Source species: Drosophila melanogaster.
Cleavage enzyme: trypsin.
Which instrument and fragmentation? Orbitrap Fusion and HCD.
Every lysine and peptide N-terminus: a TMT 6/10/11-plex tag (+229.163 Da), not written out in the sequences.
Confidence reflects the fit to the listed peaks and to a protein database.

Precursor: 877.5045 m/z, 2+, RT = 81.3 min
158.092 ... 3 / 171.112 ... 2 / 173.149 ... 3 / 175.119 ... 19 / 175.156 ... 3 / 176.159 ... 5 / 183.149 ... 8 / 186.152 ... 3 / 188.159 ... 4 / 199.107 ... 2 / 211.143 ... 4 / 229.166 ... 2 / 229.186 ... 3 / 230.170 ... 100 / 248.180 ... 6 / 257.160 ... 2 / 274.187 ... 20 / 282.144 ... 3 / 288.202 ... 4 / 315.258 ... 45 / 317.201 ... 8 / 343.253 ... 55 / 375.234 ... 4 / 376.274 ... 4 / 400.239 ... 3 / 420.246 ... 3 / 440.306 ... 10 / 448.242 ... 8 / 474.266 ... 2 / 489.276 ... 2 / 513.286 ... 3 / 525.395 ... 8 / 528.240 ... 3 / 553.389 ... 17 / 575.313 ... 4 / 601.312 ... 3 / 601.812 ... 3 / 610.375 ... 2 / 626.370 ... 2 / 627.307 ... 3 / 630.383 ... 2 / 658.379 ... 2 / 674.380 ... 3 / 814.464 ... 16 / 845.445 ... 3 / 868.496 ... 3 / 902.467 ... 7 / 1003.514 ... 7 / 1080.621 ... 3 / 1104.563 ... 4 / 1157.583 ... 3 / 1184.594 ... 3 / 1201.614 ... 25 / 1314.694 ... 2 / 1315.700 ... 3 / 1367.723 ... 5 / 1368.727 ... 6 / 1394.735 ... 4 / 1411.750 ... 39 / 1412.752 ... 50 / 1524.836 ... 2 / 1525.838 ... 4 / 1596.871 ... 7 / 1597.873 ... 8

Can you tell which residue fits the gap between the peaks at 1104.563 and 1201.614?
They sit 97.051 apart, and that matches proline (P) (residue mass 97.053).

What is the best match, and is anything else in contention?
LPLPTTGGNVTAEVR 99%

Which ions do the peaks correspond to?
m/z 230.170: tag ion
m/z 343.253: b1
m/z 1412.752: y14 M+1
m/z 315.258: a1
m/z 1411.750: y14
m/z 1201.614: y12
m/z 274.187: y2
m/z 175.119: y1
m/z 553.389: b3
m/z 440.306: b2
m/z 183.149: internal PL-28
m/z 525.395: a3
m/z 902.467: y9
m/z 1003.514: y10
m/z 1104.563: y11
m/z 575.313: y5
m/z 1394.735: y14-17
m/z 211.143: internal PL
m/z 601.812: y12(2+) M+1
m/z 528.240: internal PTTGGN
m/z 1080.621: b9
m/z 1315.700: y13 M+1
m/z 868.496: parent-18(2+)
m/z 845.445: y8
m/z 1184.594: y12-17
m/z 674.380: y6
m/z 158.092: y1-17
m/z 601.312: y12(2+)
m/z 199.107: internal PT
m/z 257.160: y2-17
m/z 474.266: y4
m/z 1314.694: y13
m/z 171.112: internal PT-28

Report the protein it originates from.
Filamin-A (cher, Q9VEN1), residues 1358 to 1372.

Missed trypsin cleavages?
No.

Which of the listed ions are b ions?
b1, b2, b3 and b9.